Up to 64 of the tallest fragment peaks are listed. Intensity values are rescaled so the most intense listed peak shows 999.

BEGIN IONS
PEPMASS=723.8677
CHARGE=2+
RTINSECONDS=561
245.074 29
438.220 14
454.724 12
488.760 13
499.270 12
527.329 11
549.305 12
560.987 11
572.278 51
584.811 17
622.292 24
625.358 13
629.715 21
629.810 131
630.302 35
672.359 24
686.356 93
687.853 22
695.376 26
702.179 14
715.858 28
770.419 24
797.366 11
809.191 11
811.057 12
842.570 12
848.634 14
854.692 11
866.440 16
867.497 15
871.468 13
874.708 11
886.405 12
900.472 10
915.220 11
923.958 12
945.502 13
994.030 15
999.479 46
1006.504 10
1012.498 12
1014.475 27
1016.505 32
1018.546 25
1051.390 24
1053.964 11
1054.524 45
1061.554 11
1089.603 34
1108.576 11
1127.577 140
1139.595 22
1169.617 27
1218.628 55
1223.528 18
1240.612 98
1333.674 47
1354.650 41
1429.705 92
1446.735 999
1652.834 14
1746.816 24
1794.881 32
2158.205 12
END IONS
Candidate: IDEANQRATKMLG
Conf.: 99%
PTMs: none
Monoisotopic mass: 1445.7297 Da
Precursor error: -6.1 ppm
Bonds covered: 8 of 12
Protein: Synaptosomal-associated protein 25 (Snap25, P60879)
Taxon: Mus musculus
Observed mass: 1445.721 Da
Residues whose order the peaks leave open: E3-A4, N5-A8
What each peak is:
ion	m/z
precursor	1446.735
b_10	1127.577
b_11 2+	629.810
b_11-H2O	1240.612
b_12 2+	686.356
y_11	1218.628
y_12	1333.674
b_9	999.479
y_9	1018.546
y_5	549.305

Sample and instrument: The origin of the sample is Mus musculus. Neuropeptides in the extracellular space of mouse primary somatosensory cortex were sampled in vivo with a membrane-free silicon nanodialysis probe and analysed by LC-MS (DDA-PASEF discovery, PRM-PASEF targeted). Somatosensory cortex tissue extracts were analysed by DDA to build a spectral library and to compare peptides with local mRNA expression. Dialysate: collected in capillaries, C18 ZipTip cleanup. Tissue: three-step extraction (water, acidified acetone, 0.25% formic acid). nanoElute C18 column (75 µm x 150 mm), 0.1% formic acid/acetonitrile gradient, timsTOF Pro, DDA-PASEF or PRM-PASEF. Protease: none. The spectra were recorded on timsTOF Pro.